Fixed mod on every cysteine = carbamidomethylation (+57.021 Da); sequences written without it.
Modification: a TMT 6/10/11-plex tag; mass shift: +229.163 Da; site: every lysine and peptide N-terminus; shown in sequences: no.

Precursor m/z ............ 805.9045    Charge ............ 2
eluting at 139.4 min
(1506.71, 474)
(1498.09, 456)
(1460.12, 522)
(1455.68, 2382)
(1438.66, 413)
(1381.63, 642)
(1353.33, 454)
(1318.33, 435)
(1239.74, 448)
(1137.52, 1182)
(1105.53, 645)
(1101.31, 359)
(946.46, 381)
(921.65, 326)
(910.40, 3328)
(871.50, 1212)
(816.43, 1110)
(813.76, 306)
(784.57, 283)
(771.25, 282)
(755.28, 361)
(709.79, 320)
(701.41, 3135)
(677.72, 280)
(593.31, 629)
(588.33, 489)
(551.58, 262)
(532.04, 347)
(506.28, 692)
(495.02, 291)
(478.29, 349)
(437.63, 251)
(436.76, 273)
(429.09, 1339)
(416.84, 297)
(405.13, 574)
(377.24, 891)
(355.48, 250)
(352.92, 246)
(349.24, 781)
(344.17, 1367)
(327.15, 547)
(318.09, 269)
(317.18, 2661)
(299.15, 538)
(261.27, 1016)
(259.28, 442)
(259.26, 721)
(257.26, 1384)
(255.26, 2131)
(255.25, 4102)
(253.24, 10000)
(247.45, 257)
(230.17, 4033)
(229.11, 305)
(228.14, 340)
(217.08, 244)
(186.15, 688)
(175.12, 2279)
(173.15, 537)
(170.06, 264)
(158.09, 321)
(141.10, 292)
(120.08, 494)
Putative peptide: FESSDDIGGLWR
Probability: 0.99
Mods: only the fixed ones
Molecular formula: C69[13C]4H108N17[15N]O23
Calculated mass: 1609.7939 Da
Intensity explained: 36%
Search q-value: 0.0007
From protein: Flavin-containing monooxygenase (A0A3Q2FPE0)
Precursor neutral mass: 1609.794 Da
Peptide ends: one end was not made by the enzyme
Order not fixed by the main ion series: S4-D5, L10-W11
Identified fragments: 120.08 [Imm-F], 158.09 [y(1)-NH3], 175.12 [y(1)], 228.14 [internal IGG], 230.17 [cleaved tag], 318.09 [internal SDD], 344.17 [y(2)-NH3], 349.24 [a(1)], 377.24 [b(1)], 405.13 [internal SSDD], 478.29 [a(2)], 506.28 [b(2)], 588.33 [y(5)], 593.31 [b(3)], 701.41 [y(6)], 816.43 [y(7)], 910.40 [b(6)], 1105.53 [y(10)], 1137.52 [b(9)]

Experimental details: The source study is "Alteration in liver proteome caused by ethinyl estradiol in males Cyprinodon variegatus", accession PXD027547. Source organism: Cyprinodon variegatus. Conditions of this sample: run type: fraction series; material: liver; sex: male; TMT mix: 5 ethinyl estradiol 100 ng/L pools and 5 solvent control (DMSO) pools; time: 7 days exposure. Proteolytic enzyme: trypsin. Instrument: LTQ Orbitrap Elite.